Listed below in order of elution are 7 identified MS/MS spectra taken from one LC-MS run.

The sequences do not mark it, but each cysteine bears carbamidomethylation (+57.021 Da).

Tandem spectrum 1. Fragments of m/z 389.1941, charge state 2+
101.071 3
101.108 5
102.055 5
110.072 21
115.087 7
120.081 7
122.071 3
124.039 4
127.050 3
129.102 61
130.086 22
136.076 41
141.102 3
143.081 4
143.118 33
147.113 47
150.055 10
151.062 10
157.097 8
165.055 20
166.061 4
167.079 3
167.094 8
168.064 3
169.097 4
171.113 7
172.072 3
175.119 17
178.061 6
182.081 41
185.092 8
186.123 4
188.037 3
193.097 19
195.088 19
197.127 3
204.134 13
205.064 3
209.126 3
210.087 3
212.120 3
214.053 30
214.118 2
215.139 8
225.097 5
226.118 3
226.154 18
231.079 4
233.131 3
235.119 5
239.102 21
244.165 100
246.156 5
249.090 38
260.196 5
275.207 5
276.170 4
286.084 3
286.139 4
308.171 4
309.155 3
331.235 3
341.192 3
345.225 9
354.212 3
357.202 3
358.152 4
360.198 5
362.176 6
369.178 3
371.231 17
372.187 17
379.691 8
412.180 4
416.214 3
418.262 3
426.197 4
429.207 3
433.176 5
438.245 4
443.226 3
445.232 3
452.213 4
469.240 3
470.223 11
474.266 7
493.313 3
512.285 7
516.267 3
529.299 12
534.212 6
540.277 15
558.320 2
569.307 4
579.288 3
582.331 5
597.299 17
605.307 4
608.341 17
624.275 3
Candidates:
* TM(+15.99)LGDPK [0.95]
Fragment assignments: immonium K 101.108; y1-H2O 129.102; y1-NH3 130.086; y1 147.113; b2-CH4SO 185.092; y2-H2O 226.154; b2-H2O 231.079; y2 244.165; b2 249.090; int(LGD) 286.139; b3 362.176; y4 416.214; int(M(+15.99)LGD) 433.176; b5-CH4SO 470.223; y5 529.299
Looks chimeric with: KGGEPAGY/2 at m/z 389.69, with y1 182.081; b2 186.123; y2 239.102; b4 372.187; b5 469.240; b6 540.277; b7 597.299

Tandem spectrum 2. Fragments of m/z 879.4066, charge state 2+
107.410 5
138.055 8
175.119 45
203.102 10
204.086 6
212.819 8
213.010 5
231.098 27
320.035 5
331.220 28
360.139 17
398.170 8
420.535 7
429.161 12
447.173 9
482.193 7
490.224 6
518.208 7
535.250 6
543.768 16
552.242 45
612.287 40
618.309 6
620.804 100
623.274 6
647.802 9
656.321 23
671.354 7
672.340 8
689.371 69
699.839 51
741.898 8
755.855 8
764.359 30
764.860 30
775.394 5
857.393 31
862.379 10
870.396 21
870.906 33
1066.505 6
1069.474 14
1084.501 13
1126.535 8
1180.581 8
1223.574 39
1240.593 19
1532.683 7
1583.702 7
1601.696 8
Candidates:
* TEESAPGPGGADAASERR [0.90]
Fragment assignments: y1 175.119; a2 203.102; b2 231.098; y2 331.220; b3 360.139; int(PGGAD) 398.170; b4-H2O 429.161; b4 447.173; b5 518.208; y11-NH3++ 535.250; y11++ 543.768; y13-NH3++ 612.287; y13++ 620.804; y14-NH3++ 647.802; y14++ 656.321; y6-H2O 671.354; y6-NH3 672.340; y6 689.371; y15++ 699.839; y16-NH3++ 755.855; y16++ 764.359; y16++ isotope 764.860; parent-H2O++ 870.396; parent-H2O++ isotope 870.906; y13-NH3 1223.574; y13 1240.593; b17 1583.702

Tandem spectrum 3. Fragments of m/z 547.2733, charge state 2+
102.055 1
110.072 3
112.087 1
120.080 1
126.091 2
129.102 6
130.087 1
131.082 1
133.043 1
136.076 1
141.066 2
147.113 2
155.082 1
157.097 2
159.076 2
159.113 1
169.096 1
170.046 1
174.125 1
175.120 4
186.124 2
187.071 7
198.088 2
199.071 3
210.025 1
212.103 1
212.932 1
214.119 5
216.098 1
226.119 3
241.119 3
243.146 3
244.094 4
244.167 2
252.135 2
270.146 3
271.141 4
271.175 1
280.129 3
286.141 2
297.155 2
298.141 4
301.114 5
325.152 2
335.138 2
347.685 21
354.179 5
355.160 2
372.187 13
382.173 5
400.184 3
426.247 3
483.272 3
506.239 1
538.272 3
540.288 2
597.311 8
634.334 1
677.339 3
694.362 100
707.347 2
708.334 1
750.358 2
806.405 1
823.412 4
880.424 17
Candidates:
* GGVGEPGGGPGPR [0.99]
Fragment assignments: immonium E 102.055; immonium R-NH3 112.087; int(GV-CO) 129.102; int(PG) 155.082; int(GV) 157.097; int(GE-CO) 159.076; y1 175.120; a3 186.124; int(GE) 187.071; int(PGG) 212.103; b3 214.119; a4 243.146; int(PGP) 252.135; b4 271.141; int(VGE) 286.141; y8++ 347.685; a5 372.187; b5-H2O 382.173; b5 400.184; y4 426.247; y5 483.272; parent-H2O++ 538.272; y6 540.288; y7 597.311; y8-NH3 677.339; y8 694.362; y9 823.412; y10 880.424

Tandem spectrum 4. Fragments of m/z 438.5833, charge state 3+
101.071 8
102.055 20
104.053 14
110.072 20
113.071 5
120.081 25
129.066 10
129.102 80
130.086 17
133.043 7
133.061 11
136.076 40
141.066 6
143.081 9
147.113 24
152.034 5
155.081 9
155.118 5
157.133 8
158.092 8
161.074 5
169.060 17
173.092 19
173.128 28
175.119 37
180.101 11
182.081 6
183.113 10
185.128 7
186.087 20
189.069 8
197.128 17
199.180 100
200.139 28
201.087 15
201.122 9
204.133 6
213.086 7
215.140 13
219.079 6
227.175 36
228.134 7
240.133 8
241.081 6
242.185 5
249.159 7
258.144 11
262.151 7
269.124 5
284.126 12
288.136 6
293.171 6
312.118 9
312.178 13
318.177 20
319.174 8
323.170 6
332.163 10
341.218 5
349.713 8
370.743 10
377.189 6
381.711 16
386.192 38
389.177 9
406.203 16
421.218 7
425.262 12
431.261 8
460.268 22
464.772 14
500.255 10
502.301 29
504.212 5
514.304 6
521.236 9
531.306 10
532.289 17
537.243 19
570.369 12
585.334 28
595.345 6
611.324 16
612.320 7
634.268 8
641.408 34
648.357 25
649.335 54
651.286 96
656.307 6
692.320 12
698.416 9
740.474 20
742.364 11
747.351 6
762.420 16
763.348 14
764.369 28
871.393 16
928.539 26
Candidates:
* GQTVGMVAARPVK [0.90]
Fragment assignments: immonium Q 101.071; immonium M 104.053; y1-H2O 129.102; y1-NH3 130.086; y1 147.113; a2 158.092; b2-NH3 169.060; b2 186.087; b3-H2O 269.124; y7++ 370.743; y9++ 464.772; y10++ 514.304; y5 570.369; y6 641.408; b7-NH3 656.307; y7 740.474; y9 928.539
Looks chimeric with: ILM(+15.99)AINGK/2 at m/z 438.25, with y2 204.133; b2 227.175; y3 318.177; y4 431.261; y5 502.301; y6 649.335; y7 762.420

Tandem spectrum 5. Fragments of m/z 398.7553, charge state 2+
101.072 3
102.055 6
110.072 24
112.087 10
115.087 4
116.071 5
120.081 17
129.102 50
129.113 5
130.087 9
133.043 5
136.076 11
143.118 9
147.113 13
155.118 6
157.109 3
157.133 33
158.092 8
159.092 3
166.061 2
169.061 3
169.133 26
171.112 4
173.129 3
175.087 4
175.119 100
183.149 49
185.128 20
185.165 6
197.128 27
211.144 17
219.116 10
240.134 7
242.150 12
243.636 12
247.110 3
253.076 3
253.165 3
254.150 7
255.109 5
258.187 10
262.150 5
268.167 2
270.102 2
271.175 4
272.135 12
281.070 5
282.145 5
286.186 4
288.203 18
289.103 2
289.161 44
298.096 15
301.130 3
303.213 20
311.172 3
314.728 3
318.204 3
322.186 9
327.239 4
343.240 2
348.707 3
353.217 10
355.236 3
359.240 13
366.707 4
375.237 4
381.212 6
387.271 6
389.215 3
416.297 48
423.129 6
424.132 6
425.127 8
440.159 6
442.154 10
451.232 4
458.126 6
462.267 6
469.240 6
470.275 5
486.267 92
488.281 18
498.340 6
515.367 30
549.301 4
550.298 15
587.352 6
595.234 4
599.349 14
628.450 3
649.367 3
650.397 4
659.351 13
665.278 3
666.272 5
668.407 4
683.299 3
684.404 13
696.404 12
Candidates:
* (-17.03)-QGLVIRK [0.99]
Fragment assignments: immonium Q 101.072; immonium R-NH3 112.087; y1-H2O 129.102; immonium R 129.113; y1-NH3 130.087; y1 147.113; b2 169.061; a3 254.150; y4++ 258.187; b3 282.145; y2-NH3 286.186; y2 303.213; y5++ 314.728; y6++ 343.240; a4 353.217; b4 381.212; y3 416.297; y4-NH3 498.340; y4 515.367; y5 628.450; b6 650.397

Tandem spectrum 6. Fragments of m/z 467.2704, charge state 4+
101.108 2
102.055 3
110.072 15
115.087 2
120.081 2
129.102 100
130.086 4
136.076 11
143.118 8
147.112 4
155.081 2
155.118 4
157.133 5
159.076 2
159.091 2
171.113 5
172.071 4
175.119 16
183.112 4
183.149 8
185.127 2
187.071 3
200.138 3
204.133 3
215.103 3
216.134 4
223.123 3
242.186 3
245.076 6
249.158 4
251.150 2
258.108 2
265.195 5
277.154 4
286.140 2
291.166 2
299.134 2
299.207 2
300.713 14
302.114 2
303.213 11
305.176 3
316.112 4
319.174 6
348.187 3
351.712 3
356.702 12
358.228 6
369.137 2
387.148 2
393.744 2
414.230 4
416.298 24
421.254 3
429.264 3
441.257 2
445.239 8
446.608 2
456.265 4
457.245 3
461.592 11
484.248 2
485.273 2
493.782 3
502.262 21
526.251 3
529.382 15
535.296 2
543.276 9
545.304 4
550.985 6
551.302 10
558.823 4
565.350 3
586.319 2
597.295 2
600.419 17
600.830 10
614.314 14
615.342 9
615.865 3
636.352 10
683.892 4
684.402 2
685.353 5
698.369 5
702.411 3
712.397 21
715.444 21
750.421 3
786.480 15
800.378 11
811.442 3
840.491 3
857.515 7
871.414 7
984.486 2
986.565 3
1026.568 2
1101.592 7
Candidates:
* SKNGIHLYLKPLGPGSGK [0.99]
Fragment assignments: immonium K 101.108; immonium H 110.072; y1-H2O 129.102; y1-NH3 130.086; immonium Y 136.076; y1 147.112; y2 204.133; b2 216.134; y5++ 223.123; y3 291.166; int(GPGS) 299.134; b6++ 319.174; y4 348.187; y8++ 356.702; int(GIHL) 421.254; y5 445.239; y13+++ 456.265; b8++ 457.245; y6-H2O 484.248; y6 502.262; y16+++ 550.985; y11++ 558.823; y7 615.342; y13++ 683.892; b13-H2O++ 702.411; y8 712.397; b7 750.421; y9 840.491; b9 1026.568

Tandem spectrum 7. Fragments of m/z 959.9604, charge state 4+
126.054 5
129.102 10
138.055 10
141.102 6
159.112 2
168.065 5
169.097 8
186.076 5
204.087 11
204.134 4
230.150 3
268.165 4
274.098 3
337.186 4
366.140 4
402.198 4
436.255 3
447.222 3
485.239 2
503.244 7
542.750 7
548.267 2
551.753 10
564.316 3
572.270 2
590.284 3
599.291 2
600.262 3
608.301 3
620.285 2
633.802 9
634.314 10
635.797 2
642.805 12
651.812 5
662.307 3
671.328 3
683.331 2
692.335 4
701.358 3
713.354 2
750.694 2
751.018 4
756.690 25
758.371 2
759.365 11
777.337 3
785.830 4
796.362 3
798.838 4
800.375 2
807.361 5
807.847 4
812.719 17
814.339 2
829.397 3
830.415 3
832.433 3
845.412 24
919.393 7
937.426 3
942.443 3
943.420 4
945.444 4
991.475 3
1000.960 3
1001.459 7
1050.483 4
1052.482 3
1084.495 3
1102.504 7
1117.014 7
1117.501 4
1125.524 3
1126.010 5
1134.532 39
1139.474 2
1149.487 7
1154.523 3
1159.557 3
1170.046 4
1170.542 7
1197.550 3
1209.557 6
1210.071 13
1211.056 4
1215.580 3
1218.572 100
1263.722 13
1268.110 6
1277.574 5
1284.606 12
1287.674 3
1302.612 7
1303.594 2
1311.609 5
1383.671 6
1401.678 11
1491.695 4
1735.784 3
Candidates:
* TKGDTPASAGDTLSVPAPAVQHEDTIKTECPNTNEGK [0.99]
Fragment assignments: y1-H2O 129.102; int(PA-CO) 141.102; int(PA) 169.097; y2 204.134; b2 230.150; int(VPA) 268.165; int(PAPA) 337.186; b4 402.198; int(PAPAV) 436.255; y4 447.222; b5-H2O 485.239; b5 503.244; b12-H2O++ 542.750; y5 548.267; b12++ 551.753; int(PAPAVQ) 564.316; b13-H2O++ 599.291; b13++ 608.301; b14-H2O++ 642.805; b14++ 651.812; y6 662.307; b7 671.328; b15-H2O++ 692.335; b15++ 701.358; y20+++ 756.690; b8 758.371; y7 759.365; y22+++ 812.719; b9 829.397; y8 919.393; y17++ 1000.960; b11 1001.459; y18++ 1050.483; b12-H2O 1084.495; b12 1102.504; y20-H2O++ 1125.524; y20-NH3++ 1126.010; y20++ 1134.532; y10 1149.487; y21++ 1170.046; y21++ isotope 1170.542; y22-H2O++ 1209.557; y22-NH3++ 1210.071; b13 1215.580; y22++ 1218.572; y23++ 1268.110; y11 1277.574; b14-H2O 1284.606; b14 1302.612; y24++ 1311.609; b15-H2O 1383.671; b15 1401.678; y13 1491.695; y15 1735.784

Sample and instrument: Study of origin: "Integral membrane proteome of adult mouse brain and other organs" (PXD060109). Organism: Mus musculus. Sample conditions: genotype: wild type; material: kidney; extract: integral membrane fraction (carbonate-extracted); time: adult. Enzymatic digestion was performed using trypsin.